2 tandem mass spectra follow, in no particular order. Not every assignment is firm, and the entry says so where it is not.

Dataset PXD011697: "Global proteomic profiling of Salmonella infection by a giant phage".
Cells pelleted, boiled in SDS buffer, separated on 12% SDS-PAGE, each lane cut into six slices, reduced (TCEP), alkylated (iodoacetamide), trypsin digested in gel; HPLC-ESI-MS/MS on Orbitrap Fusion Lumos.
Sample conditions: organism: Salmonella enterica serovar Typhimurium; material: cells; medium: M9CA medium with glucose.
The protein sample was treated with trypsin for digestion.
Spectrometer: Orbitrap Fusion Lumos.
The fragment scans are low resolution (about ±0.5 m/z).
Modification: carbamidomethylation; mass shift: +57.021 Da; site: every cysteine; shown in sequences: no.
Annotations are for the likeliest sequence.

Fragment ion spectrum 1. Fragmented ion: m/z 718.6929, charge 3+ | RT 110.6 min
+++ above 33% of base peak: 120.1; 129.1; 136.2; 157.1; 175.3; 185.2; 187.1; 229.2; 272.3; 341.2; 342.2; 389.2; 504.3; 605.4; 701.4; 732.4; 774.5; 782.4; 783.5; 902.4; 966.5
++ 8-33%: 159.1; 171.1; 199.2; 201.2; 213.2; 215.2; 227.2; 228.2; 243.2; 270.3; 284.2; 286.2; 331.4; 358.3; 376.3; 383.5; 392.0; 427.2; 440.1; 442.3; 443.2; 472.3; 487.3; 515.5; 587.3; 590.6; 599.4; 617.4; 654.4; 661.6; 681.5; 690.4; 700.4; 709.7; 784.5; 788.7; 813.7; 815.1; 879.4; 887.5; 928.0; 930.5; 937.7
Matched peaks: y1 (175.3) | y3 (389.2) | y4 (504.3) | y5 (617.4) | y6 (732.4) | y7 (879.4) | y8 (966.5) | b2 (157.1) | b3 (286.2) | b7 (774.5) | b8 (887.5) | y2-H2O (270.3) | y4-NH3 (487.3) | y5-H2O (599.4) | a2 (129.1)
Peptide call: GVEM[Oxidation]VEILSTLSM[Oxidation]DIDTLR
How sure: low, 50%
Next best: GVEM[Oxidation]VEILSTLSM[Oxidation]DLDTLR [low, 50%]
Neutral mass: 2153.057 Da

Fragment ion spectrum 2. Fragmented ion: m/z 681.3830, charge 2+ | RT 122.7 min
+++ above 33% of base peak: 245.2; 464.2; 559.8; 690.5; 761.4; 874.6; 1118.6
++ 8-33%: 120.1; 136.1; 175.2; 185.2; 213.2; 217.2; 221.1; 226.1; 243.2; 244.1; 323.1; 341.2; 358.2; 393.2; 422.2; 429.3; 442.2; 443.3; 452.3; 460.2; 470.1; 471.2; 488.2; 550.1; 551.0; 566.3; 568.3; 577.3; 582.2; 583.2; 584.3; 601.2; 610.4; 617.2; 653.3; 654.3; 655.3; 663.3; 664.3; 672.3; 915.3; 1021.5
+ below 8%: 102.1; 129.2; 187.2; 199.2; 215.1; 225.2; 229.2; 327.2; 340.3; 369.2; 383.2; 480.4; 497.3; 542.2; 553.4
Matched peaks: y1 (175.2) | y3 (393.2) | y4 (464.2) | y5 (577.3) | y6 (690.5) | y7 (761.4) | y8 (874.6) | y9 (1021.5) | y10 (1118.6) | y10(2+) (559.8) | b2 (244.1) | b3 (341.2) | b4 (488.2) | b5 (601.2) | b2-H2O (226.1) | b3-H2O (323.1) | b4-H2O (470.1) | b5-H2O (583.2) | b5-NH3 (584.3) | b6-NH3 (655.3) | a1 (102.1) | a4 (460.2) | imm(F) (120.1)
Peptide call: ENPFIALLAAFR
How sure: low, 50%
Next best: ENPFLALLAAFR [low, 50%]
Neutral mass: 1360.751 Da